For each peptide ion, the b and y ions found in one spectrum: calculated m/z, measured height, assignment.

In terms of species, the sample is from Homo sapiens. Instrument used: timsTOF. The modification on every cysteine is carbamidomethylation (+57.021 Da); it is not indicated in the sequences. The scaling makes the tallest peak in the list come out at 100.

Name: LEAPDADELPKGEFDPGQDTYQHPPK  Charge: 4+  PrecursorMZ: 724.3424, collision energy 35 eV
```
[243.134, 58] b2
[314.171, 49] b3
[341.218, 32] y3
[411.224, 33] b4
[478.277, 51] y4
[585.781, 39] y10²⁺
[597.288, 87] b6
[606.336, 36] y5
[634.307, 100] y11²⁺
[712.315, 32] b7
[769.399, 16] y6
[814.378, 42] b15²⁺
[829.876, 36] y14²⁺
[841.357, 27] b8
[870.447, 23] y7
[922.434, 30] y16²⁺
[955.444, 14] b18²⁺
[970.961, 29] y17²⁺
[985.474, 41] y8
[1113.532, 25] y9
[1149.537, 23] y20²⁺
[1170.554, 14] y10
[1236.611, 35] b12
[1242.569, 35] y22²⁺
[1267.607, 14] y11
```

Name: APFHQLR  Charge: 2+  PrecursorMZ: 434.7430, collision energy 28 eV
```
[288.203, 13] y2
[416.262, 39] y3
[553.320, 30] y4
[581.283, 18] b5
[694.367, 18] b6
[700.389, 100] y5
[797.442, 21] y6
```

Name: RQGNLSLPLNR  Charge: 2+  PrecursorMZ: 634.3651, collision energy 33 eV
```
[456.231, 83] b4
[499.299, 92] y4
[656.347, 64] b6
[769.432, 40] b7
[812.499, 100] y7
[979.568, 82] b9
[1093.611, 96] b10
[1111.622, 49] y10
```

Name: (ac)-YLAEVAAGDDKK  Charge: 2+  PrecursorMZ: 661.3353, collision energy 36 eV
```
[275.208, 27] y2
[319.165, 45] b2
[390.202, 35] b3
[390.235, 52] y3
[505.262, 32] y4
[519.245, 43] b4
[562.283, 38] y5
[618.313, 29] b5
[633.320, 16] y6
[689.350, 27] b6
[704.357, 100] y7
[760.388, 15] b7
[803.426, 69] y8
[932.436, 19] b9
[932.468, 63] y9
[1003.505, 57] y10
[1116.589, 34] y11
```

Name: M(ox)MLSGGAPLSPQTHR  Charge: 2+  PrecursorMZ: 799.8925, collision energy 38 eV
```
[279.083, 45] b2
[479.199, 33] b4
[536.221, 24] b5
[541.284, 100] y4
[593.242, 49] b6
[638.337, 17] y5
[664.279, 48] b7
[725.369, 90] y6
[838.453, 48] y7
[874.416, 66] b9
[935.506, 55] y8
[961.448, 32] b10
[1006.543, 46] y9
[1063.564, 19] y10
[1120.586, 21] y11
[1207.618, 47] y12
[1320.702, 49] y13
[1424.666, 43] b14
```

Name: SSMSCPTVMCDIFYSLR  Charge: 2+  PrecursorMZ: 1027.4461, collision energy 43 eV
```
[288.203, 22] y2
[306.112, 31] b3
[375.235, 15] y3
[393.144, 19] b4
[538.298, 100] y4
[553.174, 38] b5
[650.227, 32] b6
[685.367, 46] y5
[751.275, 25] b7
[798.451, 23] y6
[850.343, 60] b8
[913.478, 36] y7
[1073.508, 38] y8
[1204.549, 25] y9
[1303.617, 32] y10
[1369.526, 28] b12
[1404.665, 19] y11
[1501.718, 33] y12
[1516.594, 14] b13
[1661.748, 14] y13
[1679.657, 12] b14
```

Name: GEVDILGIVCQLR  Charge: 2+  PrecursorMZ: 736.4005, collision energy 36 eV
```
[286.140, 12] b3
[288.203, 9] y2
[401.167, 26] b4
[416.262, 7] y3
[514.251, 25] b5
[576.292, 21] y4
[627.335, 19] b6
[675.361, 43] y5
[684.356, 8] b7
[788.445, 25] y6
[797.440, 11] b8
[845.466, 100] y7
[896.509, 15] b9
[958.550, 53] y8
[1071.634, 6] y9
[1186.661, 7] y10
[1285.730, 8] y11
[1297.682, 10] b12
```

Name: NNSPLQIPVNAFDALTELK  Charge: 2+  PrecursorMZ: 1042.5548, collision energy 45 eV
```
[413.178, 96] b4
[490.287, 73] y4
[526.262, 90] b5
[654.321, 58] b6
[674.408, 93] y6
[767.405, 100] b7
[789.435, 58] y7
[963.526, 55] b9
[1007.541, 95] y9
[1121.584, 58] y10
[1220.652, 55] y11
[1317.705, 65] y12
```

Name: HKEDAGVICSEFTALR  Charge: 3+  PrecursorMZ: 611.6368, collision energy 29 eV
```
[359.240, 29] y3
[369.182, 46] b7²⁺
[412.219, 32] y7²⁺
[425.725, 41] b8²⁺
[460.288, 16] y4
[492.234, 46] y8²⁺
[510.231, 19] b4
[548.776, 59] y9²⁺
[549.256, 32] b10²⁺
[581.268, 55] b5
[607.356, 100] y5
[613.777, 36] b11²⁺
[638.289, 33] b6
[687.311, 37] b12²⁺
[736.399, 38] y6
[737.358, 93] b7
[823.431, 60] y7
[850.442, 75] b8
[983.461, 69] y8
[1096.546, 54] y9
```